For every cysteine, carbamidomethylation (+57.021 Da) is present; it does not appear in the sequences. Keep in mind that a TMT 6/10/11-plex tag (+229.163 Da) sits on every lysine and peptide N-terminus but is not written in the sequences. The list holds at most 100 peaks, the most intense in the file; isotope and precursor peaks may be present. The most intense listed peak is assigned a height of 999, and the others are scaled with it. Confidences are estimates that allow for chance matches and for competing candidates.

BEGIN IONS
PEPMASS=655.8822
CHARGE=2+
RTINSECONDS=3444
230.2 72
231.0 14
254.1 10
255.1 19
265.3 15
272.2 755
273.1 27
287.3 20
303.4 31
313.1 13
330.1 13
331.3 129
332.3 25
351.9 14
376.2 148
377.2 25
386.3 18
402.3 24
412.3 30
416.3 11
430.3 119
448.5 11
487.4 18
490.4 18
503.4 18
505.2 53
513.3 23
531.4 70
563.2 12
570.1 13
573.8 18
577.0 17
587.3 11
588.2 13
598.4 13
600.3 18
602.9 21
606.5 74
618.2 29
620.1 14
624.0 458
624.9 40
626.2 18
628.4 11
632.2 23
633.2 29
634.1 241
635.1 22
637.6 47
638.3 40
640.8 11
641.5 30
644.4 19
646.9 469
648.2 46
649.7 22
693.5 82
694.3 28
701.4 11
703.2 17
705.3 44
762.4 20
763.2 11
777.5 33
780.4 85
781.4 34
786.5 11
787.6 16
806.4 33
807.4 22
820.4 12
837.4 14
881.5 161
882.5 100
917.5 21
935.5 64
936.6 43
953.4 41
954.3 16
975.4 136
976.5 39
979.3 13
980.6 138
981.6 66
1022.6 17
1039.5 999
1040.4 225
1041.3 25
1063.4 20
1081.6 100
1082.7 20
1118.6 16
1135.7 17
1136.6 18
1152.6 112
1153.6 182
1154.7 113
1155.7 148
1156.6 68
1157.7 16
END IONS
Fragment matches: {"376.2": "y1 +K", "505.2": "y2 +E", "606.5": "y3 +T", "693.5": "y4 +S", "780.4": "y5 +S", "881.5": "y6 +T", "980.6": "y7 +V", "331.3": "b1 +T", "430.3": "b2 +V", "531.4": "b3 +T", "618.2": "b4 +S", "705.3": "b5 +S", "806.4": "b6 +T", "935.5": "b7 +E", "762.4": "y5-H2O", "412.3": "b2-H2O", "513.3": "b3-H2O", "917.5": "b7-H2O", "402.3": "a2", "646.9": "precursor-H2O^2+", "377.2": "y1 isotope", "694.3": "y4 isotope", "781.4": "y5 isotope", "807.4": "b6 isotope", "882.5": "y6 isotope", "936.6": "b7 isotope", "981.6": "y7 isotope"}
Candidate sequences:
* TVTSSTEK: very strong
Monoisotopic mass: 1309.7495 Da
Mass error: +0.3 ppm
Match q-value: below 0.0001
Organism: Homo sapiens
Measured neutral mass: 1309.750 Da

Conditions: Source species: Homo sapiens. The proteins had been digested by trypsin. For these measurements the instrument was Orbitrap Fusion and fragmentation was done by CID. Fragment tolerance: 0.5 m/z.